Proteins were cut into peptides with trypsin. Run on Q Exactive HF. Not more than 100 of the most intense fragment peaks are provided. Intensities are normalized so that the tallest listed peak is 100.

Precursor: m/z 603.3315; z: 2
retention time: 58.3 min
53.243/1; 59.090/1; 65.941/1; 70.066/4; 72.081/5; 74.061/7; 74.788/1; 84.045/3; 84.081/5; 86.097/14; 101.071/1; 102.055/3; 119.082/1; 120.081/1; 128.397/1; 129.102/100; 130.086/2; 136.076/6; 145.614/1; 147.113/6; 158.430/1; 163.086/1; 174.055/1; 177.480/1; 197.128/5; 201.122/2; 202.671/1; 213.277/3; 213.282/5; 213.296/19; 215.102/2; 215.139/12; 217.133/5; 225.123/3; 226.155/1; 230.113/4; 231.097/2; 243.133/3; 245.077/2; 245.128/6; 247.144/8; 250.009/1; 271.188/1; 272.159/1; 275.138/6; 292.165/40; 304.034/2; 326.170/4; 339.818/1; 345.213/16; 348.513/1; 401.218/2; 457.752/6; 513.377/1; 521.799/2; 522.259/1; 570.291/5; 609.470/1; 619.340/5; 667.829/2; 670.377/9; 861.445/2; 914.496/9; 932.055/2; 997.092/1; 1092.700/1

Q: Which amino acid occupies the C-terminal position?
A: K (lysine).

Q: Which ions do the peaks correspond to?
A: 70.07 (immonium P); 74.06 (immonium T); 84.08 (immonium K-NH3); 86.10 (immonium L/I); 120.08 (immonium F); 129.10 (y1-H2O); 130.09 (y1-NH3); 136.08 (immonium Y); 147.11 (y1); 275.14 (b2-NH3); 292.17 (b2); 326.17 (internal-PLD); 345.21 (y3); 457.75 (y8 2+); 521.80 (y9 2+); 570.29 (internal-PFPLD); 670.38 (y6); 861.45 (b7); 914.50 (y8)

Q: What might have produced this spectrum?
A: YKPFPLDPTK - almost certain, 99%

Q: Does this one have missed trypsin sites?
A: The peptide contains none.